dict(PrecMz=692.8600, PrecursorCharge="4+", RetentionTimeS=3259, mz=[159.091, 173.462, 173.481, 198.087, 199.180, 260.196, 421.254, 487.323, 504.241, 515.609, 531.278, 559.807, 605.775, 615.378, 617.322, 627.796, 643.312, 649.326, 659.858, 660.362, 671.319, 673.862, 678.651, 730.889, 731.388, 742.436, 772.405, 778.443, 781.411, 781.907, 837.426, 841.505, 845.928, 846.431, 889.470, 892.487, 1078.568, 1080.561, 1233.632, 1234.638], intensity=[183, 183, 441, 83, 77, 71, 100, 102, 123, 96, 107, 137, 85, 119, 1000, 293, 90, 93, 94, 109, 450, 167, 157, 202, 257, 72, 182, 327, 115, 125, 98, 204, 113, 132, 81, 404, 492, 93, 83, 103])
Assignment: LIHGLHAVYNDINTEWNYQNLLK - 99%
Mods: none
Precursor error: +1.0 ppm
Share of listed intensity explained: 67%
Backbone bonds with an ion: 14 of 22
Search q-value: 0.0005
Observed mass: 2767.411 Da
Residues the ladder does not order: L1-G4, L5-A7, Y9-N10, N20-L21, L22-K23
What each peak is: 159.09 -> Imm-W, 199.18 -> a2, 260.20 -> y2, 421.25 -> b4, 487.32 -> y4, 531.28 -> y8-NH3²⁺, 559.81 -> b10²⁺, 615.38 -> y5, 617.32 -> b11²⁺, 673.86 -> b12²⁺, 730.89 -> b13²⁺, 731.39 -> b13²⁺ iso1, 742.44 -> b7, 772.41 -> b14-H2O²⁺, 778.44 -> y6, 781.41 -> b14²⁺, 781.91 -> b14²⁺ iso1, 837.43 -> b15-NH3²⁺, 841.51 -> b8, 845.93 -> b15²⁺, 846.43 -> b15²⁺ iso1, 892.49 -> y7, 1078.57 -> y8, 1233.63 -> b11, 1234.64 -> b11 iso1

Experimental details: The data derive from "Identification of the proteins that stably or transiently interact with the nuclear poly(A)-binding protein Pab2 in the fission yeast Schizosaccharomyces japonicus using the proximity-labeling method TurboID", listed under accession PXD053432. The material is from Schizosaccharomyces japonicus. Conditions of this sample: material: vegetative cells; genotype: parental strain (untagged); treatment: no bait (parental control); extract: streptavidin enrichment of biotinylated proteins. Proteins were subjected to digestion with trypsin. Spectra were recorded on Orbitrap Fusion using HCD fragmentation.